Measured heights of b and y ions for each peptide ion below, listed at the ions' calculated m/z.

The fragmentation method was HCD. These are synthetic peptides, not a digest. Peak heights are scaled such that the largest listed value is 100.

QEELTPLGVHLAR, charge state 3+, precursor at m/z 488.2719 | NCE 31
[
(431.767,100) <y8^2+>
(652.389,65) <y6>
(496.299,47) <y4>
(248.653,34) <y4^2+>
(862.526,24) <y8>
(765.473,22) <y7>
(359.240,19) <y3>
(383.240,17) <y7^2+>
(326.698,16) <y6^2+>
(175.119,15) <y1>
(258.108,13) <b2>
(246.156,11) <y2>
(595.367,9) <y5>
(298.187,7) <y5^2+>
(500.235,4) <b4>
(601.283,3) <b5>
(387.151,3) <b3>
(603.354,2) <y11^2+>
(963.573,2) <y9>
(538.832,1) <y10^2+>
(644.848,1) <b12^2+>
(868.441,1) <b8>
(1076.657,1) <y10>
(180.124,1) <y3^2+>
]

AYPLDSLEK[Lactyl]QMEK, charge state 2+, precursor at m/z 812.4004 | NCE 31
[
(1179.556,100) <y9>
(695.350,52) <y11^2+>
(147.113,50) <y1>
(735.371,34) <y5>
(1389.693,33) <y11>
(407.196,32) <y3>
(1064.529,31) <y8>
(864.413,30) <y6>
(235.108,25) <b2>
(535.254,24) <y4>
(276.155,23) <y2>
(1292.640,22) <y10>
(977.497,16) <y7>
(332.160,11) <b3>
(646.824,8) <y10^2+>
(889.430,7) <b8>
(609.306,6) <b10^2+>
(776.882,5) <y12^2+>
(445.245,3) <b4>
(760.388,2) <b7>
(432.710,1) <y6^2+>
(560.271,1) <b5>
]

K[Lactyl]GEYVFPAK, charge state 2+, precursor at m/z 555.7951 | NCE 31
[
(147.113,100) <y1>
(315.203,82) <y3>
(258.145,35) <b2>
(387.187,31) <b3>
(462.271,28) <y4>
(910.467,19) <y8>
(724.403,19) <y6>
(218.150,13) <y2>
(853.445,11) <y7>
(550.251,11) <b4>
(561.340,10) <y5>
(796.388,8) <b6>
(447.224,5) <b7^2+>
(649.319,5) <b5>
(964.477,1) <b8>
]

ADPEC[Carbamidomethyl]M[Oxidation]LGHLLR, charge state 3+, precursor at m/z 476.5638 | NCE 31
[
(175.119,100) <y1>
(187.071,83) <b2>
(595.367,57) <y5>
(288.203,42) <y2>
(401.287,36) <y3>
(538.346,26) <y4>
(269.677,23) <y4^2+>
(708.452,22) <y6>
(354.729,8) <y6^2+>
(298.187,7) <y5^2+>
(855.487,3) <y7>
(621.310,3) <y10^2+>
(413.167,2) <b4>
(1027.397,1) <b9>
]

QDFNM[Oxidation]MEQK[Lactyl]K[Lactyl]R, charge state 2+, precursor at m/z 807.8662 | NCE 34
[
(175.119,100) <y1>
(703.410,44) <y4>
(244.093,41) <b2>
(832.452,33) <y5>
(375.235,32) <y2>
(575.351,27) <y3>
]